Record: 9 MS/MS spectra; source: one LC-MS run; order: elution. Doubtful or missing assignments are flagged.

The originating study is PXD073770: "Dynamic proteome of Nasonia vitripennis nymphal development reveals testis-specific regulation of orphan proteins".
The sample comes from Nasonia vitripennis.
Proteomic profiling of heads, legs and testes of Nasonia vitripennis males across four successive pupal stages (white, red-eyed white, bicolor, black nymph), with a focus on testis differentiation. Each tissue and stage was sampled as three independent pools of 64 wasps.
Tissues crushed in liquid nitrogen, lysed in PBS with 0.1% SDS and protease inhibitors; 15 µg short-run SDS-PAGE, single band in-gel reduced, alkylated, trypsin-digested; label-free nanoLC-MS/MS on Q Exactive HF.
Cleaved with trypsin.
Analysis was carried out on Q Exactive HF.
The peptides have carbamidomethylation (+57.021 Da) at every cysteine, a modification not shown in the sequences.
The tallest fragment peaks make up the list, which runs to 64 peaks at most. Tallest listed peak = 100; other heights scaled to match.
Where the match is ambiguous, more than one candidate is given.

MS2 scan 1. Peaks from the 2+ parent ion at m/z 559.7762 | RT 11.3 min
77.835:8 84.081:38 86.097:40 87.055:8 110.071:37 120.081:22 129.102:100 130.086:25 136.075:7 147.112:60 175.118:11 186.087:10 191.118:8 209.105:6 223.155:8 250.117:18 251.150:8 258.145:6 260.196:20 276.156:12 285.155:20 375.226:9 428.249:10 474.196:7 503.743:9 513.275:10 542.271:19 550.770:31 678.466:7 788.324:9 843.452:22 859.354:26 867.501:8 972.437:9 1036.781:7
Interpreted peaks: 84.081 [imm(K-NH3)], 86.097 [imm(L/I)], 87.055 [imm(N)], 129.102 [y1-H2O], 130.086 [y1-NH3], 147.112 [y1], 260.196 [y2], 474.196 [b4], 550.770 [prec-H2O^2], 788.324 [b7], 859.354 [b8], 972.437 [b9]
Putative IDs:
  RSDDNAEALK: probable, 85%
Intensity explained: 57%
Organism: Nasonia vitripennis

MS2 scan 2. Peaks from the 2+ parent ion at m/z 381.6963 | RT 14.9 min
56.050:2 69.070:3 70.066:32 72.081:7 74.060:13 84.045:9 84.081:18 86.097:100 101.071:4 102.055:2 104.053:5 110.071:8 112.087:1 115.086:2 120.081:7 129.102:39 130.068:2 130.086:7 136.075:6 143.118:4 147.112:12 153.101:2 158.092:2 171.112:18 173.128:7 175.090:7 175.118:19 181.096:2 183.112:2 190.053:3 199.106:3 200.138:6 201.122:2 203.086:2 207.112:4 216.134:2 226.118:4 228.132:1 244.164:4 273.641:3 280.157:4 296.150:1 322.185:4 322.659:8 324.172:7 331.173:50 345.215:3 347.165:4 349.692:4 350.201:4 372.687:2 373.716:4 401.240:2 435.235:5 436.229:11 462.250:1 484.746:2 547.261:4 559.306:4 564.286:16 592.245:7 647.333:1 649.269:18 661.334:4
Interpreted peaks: none made
Putative IDs: unknown

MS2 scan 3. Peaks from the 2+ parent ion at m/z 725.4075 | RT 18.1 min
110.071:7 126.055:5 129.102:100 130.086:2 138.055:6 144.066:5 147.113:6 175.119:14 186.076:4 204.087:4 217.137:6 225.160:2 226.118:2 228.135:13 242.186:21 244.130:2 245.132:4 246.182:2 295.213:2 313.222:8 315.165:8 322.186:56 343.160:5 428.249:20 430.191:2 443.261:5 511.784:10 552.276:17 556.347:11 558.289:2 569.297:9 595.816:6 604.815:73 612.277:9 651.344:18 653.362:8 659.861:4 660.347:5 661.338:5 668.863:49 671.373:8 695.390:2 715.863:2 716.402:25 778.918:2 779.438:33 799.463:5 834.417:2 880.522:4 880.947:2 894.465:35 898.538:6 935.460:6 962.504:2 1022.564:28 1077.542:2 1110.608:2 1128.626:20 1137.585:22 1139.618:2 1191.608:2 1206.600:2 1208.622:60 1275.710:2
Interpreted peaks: none made
Putative IDs: unidentified

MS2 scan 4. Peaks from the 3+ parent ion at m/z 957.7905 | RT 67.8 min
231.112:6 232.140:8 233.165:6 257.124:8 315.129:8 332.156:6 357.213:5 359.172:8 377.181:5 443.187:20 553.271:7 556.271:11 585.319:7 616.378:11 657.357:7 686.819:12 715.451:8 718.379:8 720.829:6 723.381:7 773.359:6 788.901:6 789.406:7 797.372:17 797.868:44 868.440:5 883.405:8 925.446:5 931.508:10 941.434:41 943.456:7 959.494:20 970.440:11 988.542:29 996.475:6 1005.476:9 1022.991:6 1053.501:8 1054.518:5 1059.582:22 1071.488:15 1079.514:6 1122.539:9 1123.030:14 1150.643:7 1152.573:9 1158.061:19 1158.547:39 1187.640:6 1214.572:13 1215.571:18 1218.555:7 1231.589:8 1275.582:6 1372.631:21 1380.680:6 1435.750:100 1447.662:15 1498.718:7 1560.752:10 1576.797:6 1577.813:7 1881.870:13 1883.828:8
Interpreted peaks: none made
Putative IDs: no peptide assigned
Part of the spectrum fits: ADQQIASFKPPNSNPGFTSCGLSFSGR, charge 3, m/z 957.46; its peaks: 232.140 [y2], 315.129 [b3], 443.187 [b4], 553.271 [y5], 556.271 [b5], 723.381 [y7], 883.405 [y8], 970.440 [y9], 1071.488 [y10], 1218.555 [y11], 1275.582 [y12], 1372.631 [y13]

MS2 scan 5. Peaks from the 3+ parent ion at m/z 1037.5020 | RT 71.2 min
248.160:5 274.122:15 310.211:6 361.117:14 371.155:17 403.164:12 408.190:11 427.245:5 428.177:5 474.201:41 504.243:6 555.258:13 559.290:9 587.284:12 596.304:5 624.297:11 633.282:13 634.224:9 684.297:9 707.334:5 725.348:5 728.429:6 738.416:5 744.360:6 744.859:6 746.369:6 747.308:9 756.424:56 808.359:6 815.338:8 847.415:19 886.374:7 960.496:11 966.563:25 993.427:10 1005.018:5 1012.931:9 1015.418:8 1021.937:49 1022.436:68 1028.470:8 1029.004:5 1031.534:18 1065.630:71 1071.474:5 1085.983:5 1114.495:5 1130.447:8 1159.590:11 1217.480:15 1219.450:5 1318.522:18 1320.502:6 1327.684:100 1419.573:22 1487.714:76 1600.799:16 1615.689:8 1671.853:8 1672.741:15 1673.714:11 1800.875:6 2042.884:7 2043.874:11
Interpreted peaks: 248.160 [y2], 596.304 [y5], 1028.470 [b9], 1615.689 [y14]
Putative IDs:
  SEPDNSLREILKLPSTENFDNDYNATK: possible, 50%

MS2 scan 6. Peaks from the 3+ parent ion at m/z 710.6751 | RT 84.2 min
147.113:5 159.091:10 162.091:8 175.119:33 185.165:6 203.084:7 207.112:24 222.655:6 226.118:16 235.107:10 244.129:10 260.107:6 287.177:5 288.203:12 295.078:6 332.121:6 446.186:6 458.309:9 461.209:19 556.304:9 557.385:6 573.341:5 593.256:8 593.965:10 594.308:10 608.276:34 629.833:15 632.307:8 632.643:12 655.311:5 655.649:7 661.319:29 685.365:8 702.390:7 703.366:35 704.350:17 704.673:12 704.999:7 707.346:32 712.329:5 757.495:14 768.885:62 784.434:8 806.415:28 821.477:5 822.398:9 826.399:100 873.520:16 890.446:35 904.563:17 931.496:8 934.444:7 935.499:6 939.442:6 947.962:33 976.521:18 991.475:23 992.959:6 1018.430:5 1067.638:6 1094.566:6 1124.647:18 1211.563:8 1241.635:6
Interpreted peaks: none made
Putative IDs: no peptide assigned

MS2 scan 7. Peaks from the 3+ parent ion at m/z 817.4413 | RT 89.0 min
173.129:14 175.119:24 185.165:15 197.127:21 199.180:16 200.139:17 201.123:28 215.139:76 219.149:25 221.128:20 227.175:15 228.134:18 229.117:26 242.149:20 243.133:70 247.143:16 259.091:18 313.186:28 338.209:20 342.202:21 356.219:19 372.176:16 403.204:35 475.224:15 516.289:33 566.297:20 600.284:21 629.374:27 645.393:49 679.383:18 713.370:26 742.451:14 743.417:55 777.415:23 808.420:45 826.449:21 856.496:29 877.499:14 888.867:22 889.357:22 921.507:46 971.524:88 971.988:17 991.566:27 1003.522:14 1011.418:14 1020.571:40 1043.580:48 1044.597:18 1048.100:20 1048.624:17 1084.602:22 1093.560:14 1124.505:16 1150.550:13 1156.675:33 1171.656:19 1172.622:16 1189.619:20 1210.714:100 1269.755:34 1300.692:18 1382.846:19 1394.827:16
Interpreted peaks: none made
Putative IDs: unknown
Part of the spectrum fits: ELLLDLEELILINNGLPSSVKK, charge 3, m/z 817.48; its peaks: 243.133 [b2], 356.219 [b3], 645.393 [y6], 1043.580 [y10], 1156.675 [y11], 1269.755 [y12], 1382.846 [y13]

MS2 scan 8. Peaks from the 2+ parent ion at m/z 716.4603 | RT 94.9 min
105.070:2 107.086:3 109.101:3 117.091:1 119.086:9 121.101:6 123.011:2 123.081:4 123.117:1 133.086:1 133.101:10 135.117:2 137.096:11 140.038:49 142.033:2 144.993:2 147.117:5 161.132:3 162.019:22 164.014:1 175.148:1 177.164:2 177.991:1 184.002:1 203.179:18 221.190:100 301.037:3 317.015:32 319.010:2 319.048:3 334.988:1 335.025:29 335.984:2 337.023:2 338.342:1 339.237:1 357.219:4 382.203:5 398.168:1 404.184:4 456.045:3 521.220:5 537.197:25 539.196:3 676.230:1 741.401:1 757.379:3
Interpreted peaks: none made
Putative IDs: no peptide assigned

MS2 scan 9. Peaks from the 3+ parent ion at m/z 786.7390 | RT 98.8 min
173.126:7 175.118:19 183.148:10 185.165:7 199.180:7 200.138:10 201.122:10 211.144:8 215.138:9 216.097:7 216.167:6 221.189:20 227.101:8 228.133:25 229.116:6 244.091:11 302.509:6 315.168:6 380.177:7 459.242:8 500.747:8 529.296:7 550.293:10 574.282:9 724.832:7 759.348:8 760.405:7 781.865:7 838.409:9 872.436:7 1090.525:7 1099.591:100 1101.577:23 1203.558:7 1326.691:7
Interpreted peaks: none made
Putative IDs: not identified